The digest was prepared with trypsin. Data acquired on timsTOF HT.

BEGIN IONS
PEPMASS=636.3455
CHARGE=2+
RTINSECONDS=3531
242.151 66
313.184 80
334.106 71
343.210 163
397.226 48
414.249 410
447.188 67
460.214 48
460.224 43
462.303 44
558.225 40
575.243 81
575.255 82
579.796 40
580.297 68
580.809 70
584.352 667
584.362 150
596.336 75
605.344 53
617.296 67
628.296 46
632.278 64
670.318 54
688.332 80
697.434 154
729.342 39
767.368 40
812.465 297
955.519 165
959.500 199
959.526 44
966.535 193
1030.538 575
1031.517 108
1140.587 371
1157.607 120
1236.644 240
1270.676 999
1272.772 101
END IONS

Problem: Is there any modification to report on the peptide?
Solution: Yes. The peptide carries the following: oxidation on M4.

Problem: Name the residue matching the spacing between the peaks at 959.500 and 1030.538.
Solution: The peaks are 71.038 apart, matching alanine (A) with residue mass 71.037.

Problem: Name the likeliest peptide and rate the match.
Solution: IQAM(ox)DIGIAPAR
Probability: 0.99
Alternative assignments: none in contention

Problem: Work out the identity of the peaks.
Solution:
343.210 y3
414.249 y4
584.352 y6
697.434 y7
812.465 y8
959.500 y9
1030.538 y10
579.796 y11++
242.151 b2
313.184 b3
460.224 b4
575.255 b5
688.332 b6
397.226 y4-NH3
966.535 y10-CH4SO
1140.587 y11-H2O
558.225 b5-NH3
670.318 b6-H2O
334.106 AM(ox)D internal

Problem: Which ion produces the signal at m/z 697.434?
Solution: That's y7 at m/z 697.434, in other words the last 7 residues (IGIAPAR), charge 1+.

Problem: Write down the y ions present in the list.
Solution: y3, y4, y6, y7, y8, y9, y10 and y11.

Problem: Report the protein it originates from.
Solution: Internal (Core) protein (A0A6M4B765, Pseudomonas phage), residues 105 to 116.

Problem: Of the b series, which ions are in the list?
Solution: b2, b3, b4, b5 and b6.